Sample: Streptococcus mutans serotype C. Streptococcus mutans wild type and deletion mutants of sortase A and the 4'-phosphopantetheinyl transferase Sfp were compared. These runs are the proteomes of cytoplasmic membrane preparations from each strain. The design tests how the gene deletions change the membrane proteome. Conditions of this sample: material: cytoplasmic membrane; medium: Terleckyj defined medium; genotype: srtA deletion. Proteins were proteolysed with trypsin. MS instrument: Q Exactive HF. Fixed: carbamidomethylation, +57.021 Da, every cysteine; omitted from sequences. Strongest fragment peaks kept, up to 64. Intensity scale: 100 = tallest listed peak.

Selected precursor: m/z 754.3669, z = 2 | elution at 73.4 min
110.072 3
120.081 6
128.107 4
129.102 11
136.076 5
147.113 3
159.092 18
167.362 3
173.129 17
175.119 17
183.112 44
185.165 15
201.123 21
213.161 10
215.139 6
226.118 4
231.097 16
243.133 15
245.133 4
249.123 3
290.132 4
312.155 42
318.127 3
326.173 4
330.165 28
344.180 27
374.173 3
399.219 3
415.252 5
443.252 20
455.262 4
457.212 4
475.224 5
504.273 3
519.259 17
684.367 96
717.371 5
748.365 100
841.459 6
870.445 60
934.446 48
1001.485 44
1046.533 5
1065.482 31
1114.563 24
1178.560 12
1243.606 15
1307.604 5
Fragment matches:
imm(W) 159.092
a2 173.129
y1 175.119
b2-H2O 183.112
b2 201.123
internal EL-CO 215.139
internal TE 231.097
internal EL 243.133
internal LM 245.133
internal MW-CO 290.132
b3-H2O 312.155
internal MW 318.127
internal TEL-H2O 326.173
b3 330.165
internal TEL 344.180
internal ELM 374.173
a4 415.252
b4 443.252
internal TELM 475.224
y4 504.273
y6-CH4SO 684.367
y6 748.365
y7-CH4SO 870.445
y7 934.446
y8-CH4SO 1001.485
y8 1065.482
y9-CH4SO 1114.563
y9 1178.560
y10-CH4SO 1243.606
y10 1307.604
Rank 1: VTELMWPM(ox)TVER
Conf.: firm, 99%
Other contenders: none
Modifications: oxidation on M8 | Elemental formula: C66H106N16O20S2 | Intensity explained: 87% | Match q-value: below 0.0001 | Species: Streptococcus mutans